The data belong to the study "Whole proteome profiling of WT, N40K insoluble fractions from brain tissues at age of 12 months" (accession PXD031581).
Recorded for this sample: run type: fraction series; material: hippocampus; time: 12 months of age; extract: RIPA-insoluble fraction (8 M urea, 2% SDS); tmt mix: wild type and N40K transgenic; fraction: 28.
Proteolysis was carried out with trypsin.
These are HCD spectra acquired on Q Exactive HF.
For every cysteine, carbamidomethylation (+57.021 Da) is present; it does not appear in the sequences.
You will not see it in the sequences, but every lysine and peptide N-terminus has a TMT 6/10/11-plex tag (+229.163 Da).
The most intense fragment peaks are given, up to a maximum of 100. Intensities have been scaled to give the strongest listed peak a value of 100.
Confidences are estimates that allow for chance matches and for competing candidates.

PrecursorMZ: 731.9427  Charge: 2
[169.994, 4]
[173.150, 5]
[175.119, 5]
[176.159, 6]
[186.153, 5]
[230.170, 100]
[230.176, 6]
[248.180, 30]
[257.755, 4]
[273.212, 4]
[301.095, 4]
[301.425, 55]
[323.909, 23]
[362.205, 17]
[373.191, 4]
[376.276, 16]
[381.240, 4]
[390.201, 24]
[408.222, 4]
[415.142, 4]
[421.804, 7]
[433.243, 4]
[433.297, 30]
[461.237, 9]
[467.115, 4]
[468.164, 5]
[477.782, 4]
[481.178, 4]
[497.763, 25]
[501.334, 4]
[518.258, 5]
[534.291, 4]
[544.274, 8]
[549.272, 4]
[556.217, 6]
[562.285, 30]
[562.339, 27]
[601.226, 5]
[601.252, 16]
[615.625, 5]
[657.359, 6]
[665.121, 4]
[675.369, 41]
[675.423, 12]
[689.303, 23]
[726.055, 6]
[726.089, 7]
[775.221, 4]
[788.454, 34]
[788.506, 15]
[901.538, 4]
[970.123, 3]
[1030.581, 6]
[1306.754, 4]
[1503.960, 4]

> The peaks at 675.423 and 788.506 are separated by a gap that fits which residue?
For a gap of 113.083, the match is leucine or isoleucine (L/I), with residue mass 113.084.

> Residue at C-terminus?
Lysine [K].

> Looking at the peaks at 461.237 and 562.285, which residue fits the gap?
That is a gap of 101.048, so it matches threonine (T) (residue mass 101.048).

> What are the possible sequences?
CATILLQ[Deamidated]GK 0.99

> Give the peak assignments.
230.170 is intact tag | 675.369 is b4 | 788.454 is b5 | 562.285 is b3 | 433.297 is y2 | 562.339 is y3 | 390.201 is b1 | 362.205 is a1 | 376.276 is y1 | 788.506 is y5 | 675.423 is y4 | 461.237 is b2 | 544.274 is b3-H2O | 1030.581 is b7 | 657.359 is b4-H2O | 534.291 is a3 | 901.538 is b6 | 433.243 is a2